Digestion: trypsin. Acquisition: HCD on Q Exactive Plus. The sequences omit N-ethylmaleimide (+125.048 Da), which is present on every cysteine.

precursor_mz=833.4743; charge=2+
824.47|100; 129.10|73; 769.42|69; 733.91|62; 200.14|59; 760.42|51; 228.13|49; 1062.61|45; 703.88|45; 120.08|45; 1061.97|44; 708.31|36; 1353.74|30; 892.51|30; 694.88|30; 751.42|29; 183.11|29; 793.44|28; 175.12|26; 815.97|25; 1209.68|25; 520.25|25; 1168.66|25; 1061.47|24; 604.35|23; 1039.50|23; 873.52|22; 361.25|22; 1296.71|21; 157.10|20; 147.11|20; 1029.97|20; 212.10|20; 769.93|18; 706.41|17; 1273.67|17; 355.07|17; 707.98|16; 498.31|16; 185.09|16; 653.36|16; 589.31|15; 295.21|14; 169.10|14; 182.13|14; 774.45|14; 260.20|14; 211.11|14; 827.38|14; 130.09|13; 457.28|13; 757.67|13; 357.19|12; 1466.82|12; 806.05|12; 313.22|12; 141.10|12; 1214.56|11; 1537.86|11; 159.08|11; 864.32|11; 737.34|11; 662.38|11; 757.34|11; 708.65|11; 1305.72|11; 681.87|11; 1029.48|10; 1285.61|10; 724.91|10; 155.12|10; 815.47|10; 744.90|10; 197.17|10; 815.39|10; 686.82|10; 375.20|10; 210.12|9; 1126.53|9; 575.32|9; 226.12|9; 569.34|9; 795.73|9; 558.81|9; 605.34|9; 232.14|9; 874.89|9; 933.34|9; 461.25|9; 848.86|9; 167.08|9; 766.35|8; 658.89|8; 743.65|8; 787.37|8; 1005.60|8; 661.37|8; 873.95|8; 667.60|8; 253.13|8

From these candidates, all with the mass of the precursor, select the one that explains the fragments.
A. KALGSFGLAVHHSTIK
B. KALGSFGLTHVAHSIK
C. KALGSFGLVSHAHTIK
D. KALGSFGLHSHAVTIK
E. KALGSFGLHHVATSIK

C
The matched b and y ions number 24 for A, 21 for B, 29 for C, 24 for D and 21 for E.

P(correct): 99%
Fragment matches: y1 = 147.11, y2 = 260.20, y3 = 361.25, y4 = 498.31, y5 = 569.34, y6 = 706.41, y7 = 793.44, y8 = 892.51, y9 = 1005.60, y10 = 1062.61, y11 = 1209.68, y11++ = 605.34, y12 = 1296.71, y13 = 1353.74, y14 = 1466.82, y14++ = 733.91, y15 = 1537.86, b2 = 200.14, b3 = 313.22, b5 = 457.28, b6 = 604.35, b7 = 661.37, b8 = 774.45, b9 = 873.52, b12 = 1168.66, b13 = 1305.72, b13++ = 653.36, b14++ = 703.88, b15++ = 760.42, y1-H2O = 129.10, y1-NH3 = 130.09, y14-H2O++ = 724.91, b2-H2O = 182.13, b2-NH3 = 183.11, b3-H2O = 295.21, b14-H2O++ = 694.88, b15-H2O++ = 751.42, prec-H2O++ = 824.47, immonium F = 120.08